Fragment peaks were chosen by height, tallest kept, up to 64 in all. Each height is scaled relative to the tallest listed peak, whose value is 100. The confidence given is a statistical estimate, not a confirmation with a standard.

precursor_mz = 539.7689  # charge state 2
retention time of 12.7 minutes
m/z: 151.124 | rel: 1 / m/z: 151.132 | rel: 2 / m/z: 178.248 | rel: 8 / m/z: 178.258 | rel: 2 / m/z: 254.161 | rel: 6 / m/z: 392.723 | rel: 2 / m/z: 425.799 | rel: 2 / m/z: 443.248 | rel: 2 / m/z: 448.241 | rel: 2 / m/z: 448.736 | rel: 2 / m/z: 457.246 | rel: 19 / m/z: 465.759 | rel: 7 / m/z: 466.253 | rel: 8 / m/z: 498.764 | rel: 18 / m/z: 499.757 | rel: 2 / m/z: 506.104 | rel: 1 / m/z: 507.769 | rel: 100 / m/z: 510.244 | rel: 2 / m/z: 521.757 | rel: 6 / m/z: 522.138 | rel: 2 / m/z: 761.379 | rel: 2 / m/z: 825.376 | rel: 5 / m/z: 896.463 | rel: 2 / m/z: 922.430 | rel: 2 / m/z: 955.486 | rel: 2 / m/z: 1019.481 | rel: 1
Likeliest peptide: RPRVSSTEM[Oxidation]
Probability correct: 99%
Alternatives: n/a
Molecular formula: C42H75N15O16S
Precursor error: -0.4 ppm
Explained intensity: 68%
Bonds covered: 4 of 8
Measured neutral mass: 1077.523 Da
Annotated peaks:
ion	m/z
y7	825.376
y8	922.430
b2	254.161
b7++	392.723
b8++	457.246
y7-CH4SO	761.379
b8-NH3	896.463
b8-H2O++	448.241
b8-NH3++	448.736
precursor-CH4SO++	507.769

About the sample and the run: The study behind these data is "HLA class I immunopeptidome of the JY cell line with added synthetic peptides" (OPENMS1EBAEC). Source species: Homo sapiens. Sample details: strain: JY cell line. There was no protease digestion in this experiment. Which fragmentation method? CID.